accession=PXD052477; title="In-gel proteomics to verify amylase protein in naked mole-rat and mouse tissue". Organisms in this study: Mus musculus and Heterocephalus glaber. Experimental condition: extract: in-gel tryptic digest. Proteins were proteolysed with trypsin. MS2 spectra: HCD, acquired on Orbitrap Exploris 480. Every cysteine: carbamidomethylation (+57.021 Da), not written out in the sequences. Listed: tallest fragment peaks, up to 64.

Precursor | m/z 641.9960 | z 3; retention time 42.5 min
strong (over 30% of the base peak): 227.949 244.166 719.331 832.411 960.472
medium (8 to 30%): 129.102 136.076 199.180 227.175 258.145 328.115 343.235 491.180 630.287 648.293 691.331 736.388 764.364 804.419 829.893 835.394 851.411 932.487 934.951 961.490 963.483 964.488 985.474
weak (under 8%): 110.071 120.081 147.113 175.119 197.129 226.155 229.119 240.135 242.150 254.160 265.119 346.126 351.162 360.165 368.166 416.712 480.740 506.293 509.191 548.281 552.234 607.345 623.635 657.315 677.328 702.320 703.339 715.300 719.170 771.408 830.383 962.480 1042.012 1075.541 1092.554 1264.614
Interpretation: RPCFSALQLDETYVPK, 0.99
Modified residues: only the fixed ones
Formula: C86H134N22O26S
Monoisotopic mass: 1922.9560 Da
Precursor mass error: +5.3 ppm
Backbone bonds with an ion: 12 of 15
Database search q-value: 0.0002
Residues the ladder does not order: R1-P2, C3-S5
Matched peaks: 120.08 [imm. F] | 129.10 [y1-H2O] | 136.08 [imm. Y] | 147.11 [y1] | 197.13 [internal-VP] | 226.16 [y2-H2O] | 229.12 [internal-LD] | 242.15 [internal-LQ] | 244.17 [y2] | 254.16 [b2] | 265.12 [internal-TY] | 328.12 [internal-DET-H2O] | 343.24 [y3] | 346.13 [internal-DET] | 351.16 [b6-H2O^2] | 360.17 [b6^2] | 416.71 [b7^2] | 480.74 [b8^2] | 506.29 [y4] | 509.19 [internal-DETY] | 607.35 [y5] | 630.29 [b5-H2O] | 648.29 [b5] | 691.33 [a6] | 719.33 [b6] | 736.39 [y6] | 804.42 [a7] | 832.41 [b7] | 851.41 [y7] | 960.47 [b8] | 962.48 [prec^2] | 964.49 [y8] | 1075.54 [y9-NH3] | 1092.55 [y9]